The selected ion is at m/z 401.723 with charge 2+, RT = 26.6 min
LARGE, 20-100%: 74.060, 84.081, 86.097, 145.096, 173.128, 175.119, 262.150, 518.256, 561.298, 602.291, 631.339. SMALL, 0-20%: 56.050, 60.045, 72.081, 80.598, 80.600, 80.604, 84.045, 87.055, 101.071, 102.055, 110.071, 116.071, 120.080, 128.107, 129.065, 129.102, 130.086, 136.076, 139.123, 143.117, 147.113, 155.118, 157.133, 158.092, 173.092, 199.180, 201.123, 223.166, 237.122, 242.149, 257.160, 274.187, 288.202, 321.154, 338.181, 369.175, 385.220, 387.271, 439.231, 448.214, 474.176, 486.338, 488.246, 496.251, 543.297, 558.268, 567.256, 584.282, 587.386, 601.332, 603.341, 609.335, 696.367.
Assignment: AGIIADSR, 98%
PTMs: none
Calculated mass: 801.4345 Da
Explained intensity: 31%
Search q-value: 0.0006
Source protein: Tr-type G domain-containing protein (A0A5K4F8X9)
Taxon: Schistosoma mansoni
Observed mass: 801.431 Da
Order taken from the database: A1-G2, A5-D6
Identified fragments: imm S 60.045, imm L/I 86.097, a2 101.071, b2 129.065, y1-17 158.092, y1 175.119, b3 242.149, y2 262.150, y4 448.214, y5 561.298

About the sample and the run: The sample was taken from Schistosoma mansoni. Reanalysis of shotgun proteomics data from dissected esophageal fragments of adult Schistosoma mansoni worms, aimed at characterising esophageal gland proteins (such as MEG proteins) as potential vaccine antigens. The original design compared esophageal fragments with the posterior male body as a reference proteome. Conditions of this sample: material: esophageal fragment of adult worm; time: adult, 45 days after mouse infection. Digestion: trypsin. Mass spectrometer used: Q Exactive HF.